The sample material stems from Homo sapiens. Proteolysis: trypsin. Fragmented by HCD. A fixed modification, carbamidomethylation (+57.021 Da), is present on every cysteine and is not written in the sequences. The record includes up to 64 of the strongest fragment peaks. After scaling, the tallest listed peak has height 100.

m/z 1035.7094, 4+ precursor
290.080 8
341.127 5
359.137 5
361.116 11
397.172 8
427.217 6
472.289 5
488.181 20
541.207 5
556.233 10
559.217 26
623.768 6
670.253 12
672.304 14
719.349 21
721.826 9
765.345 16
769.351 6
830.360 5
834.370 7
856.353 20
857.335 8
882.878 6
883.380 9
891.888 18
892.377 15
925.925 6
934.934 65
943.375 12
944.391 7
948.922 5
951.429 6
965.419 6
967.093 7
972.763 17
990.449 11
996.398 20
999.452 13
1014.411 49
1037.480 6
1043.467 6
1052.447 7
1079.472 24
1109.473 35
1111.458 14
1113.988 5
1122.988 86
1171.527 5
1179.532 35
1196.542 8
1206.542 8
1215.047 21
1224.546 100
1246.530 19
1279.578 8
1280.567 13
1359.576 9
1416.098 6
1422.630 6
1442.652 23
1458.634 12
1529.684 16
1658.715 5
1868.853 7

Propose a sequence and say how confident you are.
CIDSGHWSAPLPTCEAISCEPLESPVHGSMDCSPSLR, secure

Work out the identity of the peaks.
| m/z | ion |
|---|---|
| 472.289 | y4 |
| 719.349 | y6 |
| 834.370 | y7 |
| 965.419 | y8 |
| 1052.447 | y9 |
| 1109.473 | y10 |
| 1246.530 | y11 |
| 623.768 | y11(2+) |
| 1442.652 | y13 |
| 721.826 | y13(2+) |
| 1529.684 | y14 |
| 765.345 | y14(2+) |
| 1658.715 | y15 |
| 1868.853 | y17 |
| 934.934 | y17(2+) |
| 999.452 | y18(2+) |
| 1079.472 | y19(2+) |
| 1122.988 | y20(2+) |
| 1179.532 | y21(2+) |
| 1215.047 | y22(2+) |
| 1279.578 | y23(2+) |
| 1359.576 | y24(2+) |
| 1458.634 | y26(2+) |
| 972.763 | y26(3+) |
| 670.253 | b6 |
| 856.353 | b7 |
| 943.375 | b8 |
| 1014.411 | b9 |
| 1111.458 | b10 |
| 556.233 | b10(2+) |
| 1224.546 | b11 |
| 1422.630 | b13 |
| 891.888 | b16(2+) |
| 925.925 | y17-H2O(2+) |
| 990.449 | y18-H2O(2+) |
| 1113.988 | y20-H2O(2+) |
| 996.398 | b9-H2O |
| 1206.542 | b11-H2O |
| 882.878 | b16-H2O(2+) |
| 290.080 | internal-CE |
| 341.127 | internal-PTC-H2O |
| 359.137 | internal-PTC |
| 361.116 | internal-CEA |
| 427.217 | internal-PLES |
| 488.181 | internal-PTCE |
| 559.217 | internal-PTCEA |
| 672.304 | internal-PTCEAI |
| 883.380 | b16-H2O(2+)+i |